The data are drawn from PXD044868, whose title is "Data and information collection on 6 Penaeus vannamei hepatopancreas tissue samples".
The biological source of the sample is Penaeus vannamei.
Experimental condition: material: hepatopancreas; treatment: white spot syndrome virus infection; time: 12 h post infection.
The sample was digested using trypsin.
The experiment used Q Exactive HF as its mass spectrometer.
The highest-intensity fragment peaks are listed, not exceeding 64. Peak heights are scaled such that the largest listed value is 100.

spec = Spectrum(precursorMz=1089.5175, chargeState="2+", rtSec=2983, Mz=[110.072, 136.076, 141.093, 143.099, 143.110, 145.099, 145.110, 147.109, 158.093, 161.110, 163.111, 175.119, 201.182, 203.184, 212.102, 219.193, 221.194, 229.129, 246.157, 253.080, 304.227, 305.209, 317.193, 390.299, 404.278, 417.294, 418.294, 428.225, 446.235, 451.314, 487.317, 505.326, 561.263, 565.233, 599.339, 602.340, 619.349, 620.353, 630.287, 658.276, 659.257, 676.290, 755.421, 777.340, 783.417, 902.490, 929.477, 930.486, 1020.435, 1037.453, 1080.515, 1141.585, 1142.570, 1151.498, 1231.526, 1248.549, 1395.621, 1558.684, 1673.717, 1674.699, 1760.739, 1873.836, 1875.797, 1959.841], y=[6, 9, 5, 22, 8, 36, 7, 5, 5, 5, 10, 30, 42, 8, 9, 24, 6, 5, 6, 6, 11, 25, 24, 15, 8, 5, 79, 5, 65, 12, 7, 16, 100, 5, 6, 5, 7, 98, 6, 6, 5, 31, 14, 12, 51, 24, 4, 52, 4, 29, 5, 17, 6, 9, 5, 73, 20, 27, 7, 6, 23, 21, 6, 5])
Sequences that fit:
1. [iTRAQ8plex]-LSDYFPNPYTN[Deamidated]DEAAR - 99%
Error: -0.7 ppm
Share of listed intensity explained: 73%
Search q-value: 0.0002
Species: Penaeus vannamei
Order not shown by the fragments: P8-Y9
Peak annotations: Y immonium 136.076 | y1-17 158.093 | y1 175.119 | int. PN 212.102 | y2-17 229.129 | y2 246.157 | y3 317.193 | a1 390.299 | b1 418.294 | y4-18 428.225 | y4 446.235 | b2-18 487.317 | b2 505.326 | y5 561.263 | b3-18 602.340 | b3 620.353 | y6-18 658.276 | y6-17 659.257 | y6 676.290 | a4 755.421 | y7 777.340 | b4 783.417 | a5 902.490 | b5 930.486 | y9-17 1020.435 | y9 1037.453 | p-18^2 1080.515 | b7 1141.585 | y10 1151.498 | y11-17 1231.526 | y11 1248.549 | y12 1395.621 | y13 1558.684 | y14 1673.717 | y15 1760.739